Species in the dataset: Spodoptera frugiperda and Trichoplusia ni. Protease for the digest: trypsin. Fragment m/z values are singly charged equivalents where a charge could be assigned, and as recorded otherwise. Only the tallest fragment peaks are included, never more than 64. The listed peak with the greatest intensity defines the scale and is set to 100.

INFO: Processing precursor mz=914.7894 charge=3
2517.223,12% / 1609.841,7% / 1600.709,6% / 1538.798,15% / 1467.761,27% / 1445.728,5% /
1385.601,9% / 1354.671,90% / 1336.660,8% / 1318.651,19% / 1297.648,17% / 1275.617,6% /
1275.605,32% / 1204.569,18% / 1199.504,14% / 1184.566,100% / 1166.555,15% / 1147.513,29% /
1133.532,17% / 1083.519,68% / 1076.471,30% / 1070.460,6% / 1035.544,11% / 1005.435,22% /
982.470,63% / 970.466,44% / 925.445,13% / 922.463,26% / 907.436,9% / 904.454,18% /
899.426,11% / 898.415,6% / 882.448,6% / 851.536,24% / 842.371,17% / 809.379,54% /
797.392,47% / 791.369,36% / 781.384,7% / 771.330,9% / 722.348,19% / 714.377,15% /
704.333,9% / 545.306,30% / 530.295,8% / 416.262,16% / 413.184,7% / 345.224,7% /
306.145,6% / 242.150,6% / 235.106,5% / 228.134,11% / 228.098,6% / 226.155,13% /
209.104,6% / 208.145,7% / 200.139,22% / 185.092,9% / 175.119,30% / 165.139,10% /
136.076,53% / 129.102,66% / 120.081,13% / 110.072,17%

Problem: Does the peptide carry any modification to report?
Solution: Nope.

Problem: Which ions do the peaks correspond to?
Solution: 175.12 = y1 +R, 345.22 = y3 +AV, 416.26 = y4 +A, 545.31 = y5 +E, 797.39 = y7 +HD, 925.45 = y8 +Q, 982.47 = y9 +G, 1083.52 = y10 +T, 1184.57 = y11 +T, 1297.65 = y12 +L, 1354.67 = y13 +G, 1467.76 = y14 +L, 1538.80 = y15 +A, 1609.84 = y16 +A, 922.46 = y18^2 +AY, 2517.22 = y25, 226.16 = b2 +KP, 899.43 = b9, 970.47 = b10 +A, 1133.53 = b11 +Y, 1204.57 = b12 +A, 1275.61 = b13 +A, 1445.73 = b15 +LG, 907.44 = y8-H2O, 1166.56 = y11-H2O, 1336.66 = y13-H2O, 208.15 = b2-H2O, 1275.62 = b26-H2O^2, 185.09 = internal-PS, 235.11 = internal-AY, 242.15 = internal-ALG, 306.15 = internal-AYA, 413.18 = internal-PPSM, 110.07 = Imm-H, 136.08 = Imm-Y

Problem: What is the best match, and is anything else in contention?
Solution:
1. KPPSMTAGEAYAALGLTTGQHDEAAVR: firm, 99%

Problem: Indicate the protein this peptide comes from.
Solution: DnaJ homolog subfamily C member 13 isoform X1 (LOC118265857, A0A9R0DP39, Spodoptera frugiperda), residues 1293 to 1319 (other genes whose proteins hold it: 2).

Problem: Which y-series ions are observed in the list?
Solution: y1, y3, y4, y5, y7, y8, y9, y10, y11, y12, y13, y14, y15, y16, y18 and y25.